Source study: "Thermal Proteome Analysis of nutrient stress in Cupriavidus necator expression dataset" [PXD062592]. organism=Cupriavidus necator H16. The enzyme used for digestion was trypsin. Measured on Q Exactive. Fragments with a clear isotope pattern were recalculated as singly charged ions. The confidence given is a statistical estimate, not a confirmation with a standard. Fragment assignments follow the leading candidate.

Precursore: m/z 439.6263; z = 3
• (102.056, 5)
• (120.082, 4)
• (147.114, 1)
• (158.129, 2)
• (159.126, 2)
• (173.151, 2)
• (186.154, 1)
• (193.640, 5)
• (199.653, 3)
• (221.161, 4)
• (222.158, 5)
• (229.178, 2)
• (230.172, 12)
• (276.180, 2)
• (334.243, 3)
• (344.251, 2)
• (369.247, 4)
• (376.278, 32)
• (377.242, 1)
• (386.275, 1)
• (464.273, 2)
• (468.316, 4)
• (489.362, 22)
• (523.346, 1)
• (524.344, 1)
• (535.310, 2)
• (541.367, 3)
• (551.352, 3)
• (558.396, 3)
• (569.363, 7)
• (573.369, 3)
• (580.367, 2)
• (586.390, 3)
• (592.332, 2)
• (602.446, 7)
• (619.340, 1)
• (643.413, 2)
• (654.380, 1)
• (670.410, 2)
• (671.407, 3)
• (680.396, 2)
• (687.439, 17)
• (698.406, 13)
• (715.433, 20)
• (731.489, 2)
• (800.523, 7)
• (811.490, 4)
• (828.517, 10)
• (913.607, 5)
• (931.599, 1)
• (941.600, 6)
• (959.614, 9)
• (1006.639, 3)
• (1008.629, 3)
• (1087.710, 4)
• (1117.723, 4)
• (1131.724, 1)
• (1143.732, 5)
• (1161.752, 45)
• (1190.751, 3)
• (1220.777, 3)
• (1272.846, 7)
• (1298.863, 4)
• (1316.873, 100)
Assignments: 376.278 (y1 +K(+229.16)), 489.362 (y2 +L), 602.446 (y3 +L), 731.489 (y4 +E), 931.599 (y6 +VT), 386.275 (b1 +(+229.16)-R), 193.640 (b1++), 586.390 (b3 +VT), 715.433 (b4 +E), 828.517 (b5 +L), 941.600 (b6 +L), 468.316 (b2-NH3), 569.363 (b3-NH3), 698.406 (b4-NH3), 811.490 (b5-NH3), 558.396 (a3), 687.439 (a4), 800.523 (a5), 913.607 (a6), 1316.873 (precursor), 102.056 (imm E), 230.172 (cleaved tag)
Putative IDs: {"(+229.16)-RVTELLK(+229.16)": 0.99}
Modified residues: a TMT 6/10/11-plex tag on the N-terminus and a TMT 6/10/11-plex tag on K7; Formula: C54[13C]8H111N13[15N]2O15; Precursor error: -1.7 ppm; Matched intensity: 65%; From protein: ATP synthase subunit alpha (atpA, Q0K5M5); Protein's organism: Cupriavidus necator; Observed mass: 1315.857 Da; Order not shown by the fragments: V2-T3